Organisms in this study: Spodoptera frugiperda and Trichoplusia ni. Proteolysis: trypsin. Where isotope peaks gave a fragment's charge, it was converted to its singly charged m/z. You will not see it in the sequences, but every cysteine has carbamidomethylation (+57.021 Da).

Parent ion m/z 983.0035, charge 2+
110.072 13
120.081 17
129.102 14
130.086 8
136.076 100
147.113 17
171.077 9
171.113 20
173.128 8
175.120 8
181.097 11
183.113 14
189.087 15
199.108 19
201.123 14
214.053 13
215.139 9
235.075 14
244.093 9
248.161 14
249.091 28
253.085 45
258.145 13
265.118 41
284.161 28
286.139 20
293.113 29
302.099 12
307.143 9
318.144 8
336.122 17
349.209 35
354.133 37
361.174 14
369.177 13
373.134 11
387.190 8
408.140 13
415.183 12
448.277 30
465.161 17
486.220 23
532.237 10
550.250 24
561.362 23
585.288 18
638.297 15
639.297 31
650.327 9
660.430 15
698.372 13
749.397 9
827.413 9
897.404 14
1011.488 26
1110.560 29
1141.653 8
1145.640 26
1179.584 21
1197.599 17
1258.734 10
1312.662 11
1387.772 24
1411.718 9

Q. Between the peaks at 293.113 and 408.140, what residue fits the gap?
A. The gap is 115.027, which matches aspartate (D), residue mass 115.027.

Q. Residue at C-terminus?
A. Lysine, symbol K.

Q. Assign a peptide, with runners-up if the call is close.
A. YEDGIEIDQEIVIVTTK
Est. probability: 99%

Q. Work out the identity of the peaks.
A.
* 147.113 = y1
* 248.161 = y2
* 349.209 = y3
* 448.277 = y4
* 561.362 = y5
* 660.430 = y6
* 1145.640 = y10
* 1258.734 = y11
* 1387.772 = y12
* 293.113 = b2
* 408.140 = b3
* 465.161 = b4
* 129.102 = y1-H2O
* 130.086 = y1-NH3
* 265.118 = a2
* 286.139 = DGI internal
* 302.099 = EDG internal
* 373.134 = DQE internal
* 415.183 = EDGI internal
* 486.220 = EIDQ internal
* 136.076 = Imm-Y

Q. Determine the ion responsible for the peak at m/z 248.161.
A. The peak at m/z 248.161 comes from y2, that is, the last 2 residues (TK), charge 1+.

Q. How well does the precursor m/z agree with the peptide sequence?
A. By calculation the m/z is 983.0068, which means an error of -3.3 ppm.

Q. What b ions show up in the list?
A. b2, b3 and b4.

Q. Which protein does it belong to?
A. H/ACA ribonucleoprotein complex subunit 4 (LOC118278586, A0A2H1VJ55, Spodoptera frugiperda), residues 322 to 338; it is shared, with other genes numbering 1.